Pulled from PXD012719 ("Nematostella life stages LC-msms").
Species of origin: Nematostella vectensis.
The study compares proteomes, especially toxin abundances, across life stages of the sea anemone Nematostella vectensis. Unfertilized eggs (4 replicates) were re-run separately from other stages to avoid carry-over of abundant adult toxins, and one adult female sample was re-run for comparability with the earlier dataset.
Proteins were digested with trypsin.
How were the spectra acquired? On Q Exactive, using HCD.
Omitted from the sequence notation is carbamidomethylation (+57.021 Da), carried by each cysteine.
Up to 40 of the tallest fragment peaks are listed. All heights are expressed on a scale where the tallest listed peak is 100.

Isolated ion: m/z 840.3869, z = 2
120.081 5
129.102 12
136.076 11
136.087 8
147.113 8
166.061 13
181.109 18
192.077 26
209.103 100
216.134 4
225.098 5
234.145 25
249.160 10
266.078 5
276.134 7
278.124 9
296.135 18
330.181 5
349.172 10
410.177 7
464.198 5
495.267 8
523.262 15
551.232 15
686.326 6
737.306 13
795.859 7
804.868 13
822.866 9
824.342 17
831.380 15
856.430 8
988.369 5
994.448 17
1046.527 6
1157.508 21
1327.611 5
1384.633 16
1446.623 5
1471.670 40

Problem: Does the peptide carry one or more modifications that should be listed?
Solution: None.

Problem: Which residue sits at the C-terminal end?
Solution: Lysine (K)

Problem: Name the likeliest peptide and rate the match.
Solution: AHSGGIYGLSWSDDSK (99%)

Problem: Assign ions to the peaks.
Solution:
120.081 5 unknown
129.102 12 y1-H2O
136.076 11 Imm-Y
136.087 8 unknown
147.113 8 y1
166.061 13 unknown
181.109 18 a2
192.077 26 unknown
209.103 100 b2
216.134 4 y2-H2O
225.098 5 HS internal
234.145 25 y2
249.160 10 unknown
266.078 5 unknown
276.134 7 unknown
278.124 9 b3-H2O
296.135 18 b3
330.181 5 unknown
349.172 10 y3
410.177 7 b5
464.198 5 y4
495.267 8 a6
523.262 15 b6
551.232 15 y5
686.326 6 b7
737.306 13 y6
795.859 7 y15-H2O 2+
804.868 13 y15 2+
822.866 9 unknown
824.342 17 y7
831.380 15 p-H2O 2+
856.430 8 b9
988.369 5 unknown
994.448 17 y9
1046.527 6 unknown
1157.508 21 y10
1327.611 5 y12
1384.633 16 y13
1446.623 5 b14
1471.670 40 y14

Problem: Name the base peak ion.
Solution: The signal at m/z 209.103 is annotated b2: the first 2 residues (AH), charge 1+.

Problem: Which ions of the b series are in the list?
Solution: b2, b3, b5, b6, b7, b9 and b14.